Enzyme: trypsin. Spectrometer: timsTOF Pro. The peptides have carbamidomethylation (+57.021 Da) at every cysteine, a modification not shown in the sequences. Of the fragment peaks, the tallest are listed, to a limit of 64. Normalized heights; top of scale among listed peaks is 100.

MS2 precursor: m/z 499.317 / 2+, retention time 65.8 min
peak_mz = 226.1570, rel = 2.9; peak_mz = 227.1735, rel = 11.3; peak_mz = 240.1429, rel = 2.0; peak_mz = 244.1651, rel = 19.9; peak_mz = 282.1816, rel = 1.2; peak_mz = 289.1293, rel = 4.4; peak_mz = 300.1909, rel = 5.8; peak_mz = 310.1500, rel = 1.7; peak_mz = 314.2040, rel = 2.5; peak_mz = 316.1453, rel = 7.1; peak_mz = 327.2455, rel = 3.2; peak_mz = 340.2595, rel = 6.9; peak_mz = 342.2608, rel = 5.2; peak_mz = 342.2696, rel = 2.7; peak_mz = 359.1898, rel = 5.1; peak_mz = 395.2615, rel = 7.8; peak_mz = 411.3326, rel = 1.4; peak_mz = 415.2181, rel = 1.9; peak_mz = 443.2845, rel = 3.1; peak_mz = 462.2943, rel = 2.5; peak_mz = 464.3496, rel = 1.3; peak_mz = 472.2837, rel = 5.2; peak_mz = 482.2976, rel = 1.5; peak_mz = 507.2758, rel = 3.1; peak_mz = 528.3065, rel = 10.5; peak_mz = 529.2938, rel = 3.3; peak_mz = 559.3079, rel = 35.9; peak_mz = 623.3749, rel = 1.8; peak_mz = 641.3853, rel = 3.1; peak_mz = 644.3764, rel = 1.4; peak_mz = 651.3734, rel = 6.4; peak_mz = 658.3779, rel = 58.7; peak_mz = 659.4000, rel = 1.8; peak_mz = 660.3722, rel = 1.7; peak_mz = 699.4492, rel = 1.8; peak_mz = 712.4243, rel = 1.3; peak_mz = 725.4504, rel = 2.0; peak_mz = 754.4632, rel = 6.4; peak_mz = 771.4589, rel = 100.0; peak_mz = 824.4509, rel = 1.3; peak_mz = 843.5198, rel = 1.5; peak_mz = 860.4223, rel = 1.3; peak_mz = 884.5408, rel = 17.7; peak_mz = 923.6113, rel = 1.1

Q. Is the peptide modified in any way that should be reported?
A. None.

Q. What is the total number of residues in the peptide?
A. Residues: 9.

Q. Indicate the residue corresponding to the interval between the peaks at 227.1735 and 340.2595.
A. Subtraction gives 113.0860, which matches the residue mass of leucine or isoleucine (L/I) (113.0841).

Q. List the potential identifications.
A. LILVSIDPK [near certain]

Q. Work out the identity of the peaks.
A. y2 at 244.17, y3 at 359.19, y4 at 472.28, y5 at 559.31, y6 at 658.38, y7 at 771.46, y8 at 884.54, b2 at 227.17, b3 at 340.26, b7 at 754.46, internal-LVS-H2O at 282.18, internal-LVS at 300.19, internal-VSID at 415.22

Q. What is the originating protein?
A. SCO family protein (BKM63_13045, A0A1J7CIQ8), residues 102 to 110; number of other genes with the same peptide: 1.

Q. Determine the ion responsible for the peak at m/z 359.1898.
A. Peak m/z 359.1898 -> y3: the last 3 residues (DPK), charge 1+.